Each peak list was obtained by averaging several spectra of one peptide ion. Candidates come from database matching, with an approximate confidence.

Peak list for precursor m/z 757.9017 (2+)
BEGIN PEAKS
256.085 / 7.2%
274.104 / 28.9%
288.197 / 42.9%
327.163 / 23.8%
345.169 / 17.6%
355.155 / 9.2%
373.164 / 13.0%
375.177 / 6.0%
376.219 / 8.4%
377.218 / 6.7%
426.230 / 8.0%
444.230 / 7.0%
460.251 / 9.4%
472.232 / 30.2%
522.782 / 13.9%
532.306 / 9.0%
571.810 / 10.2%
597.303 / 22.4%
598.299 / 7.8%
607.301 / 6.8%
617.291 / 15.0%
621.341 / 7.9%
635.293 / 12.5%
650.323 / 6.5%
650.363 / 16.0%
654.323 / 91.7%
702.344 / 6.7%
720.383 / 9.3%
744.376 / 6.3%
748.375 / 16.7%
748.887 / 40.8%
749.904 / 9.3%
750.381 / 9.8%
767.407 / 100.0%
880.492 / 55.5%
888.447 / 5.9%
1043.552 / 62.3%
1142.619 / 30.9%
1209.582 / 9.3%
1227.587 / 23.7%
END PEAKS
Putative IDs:
- ESGVVYLLGHGDIR - 99%
Modifications: none | Theoretical neutral mass: 1513.7889 Da | Matched intensity: 85%
Interpreted peaks: 767.407: y7 | 654.323: y6 | 1043.552: y9 | 880.492: y8 | 288.197: y2 | 748.887: p-H2O++ | 1142.619: y10 | 472.232: b5 | 274.104: b3 | 1227.587: b12 | 597.303: y5 | 345.169: a4 | 748.375: b7 | 617.291: b6-H2O | 373.164: b4 | 635.293: b6 | 571.810: y10++ | 750.381: y7-NH3 | 460.251: y4 | 720.383: a7 | 1209.582: b12-H2O | 355.155: b4-H2O | 376.219: int. VYL | 621.341: y11++ | 598.299: y5 isotope | 256.085: b3-H2O | 607.301: a6

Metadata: In terms of species, the sample is from Zea mays. Fragmentation type: CID.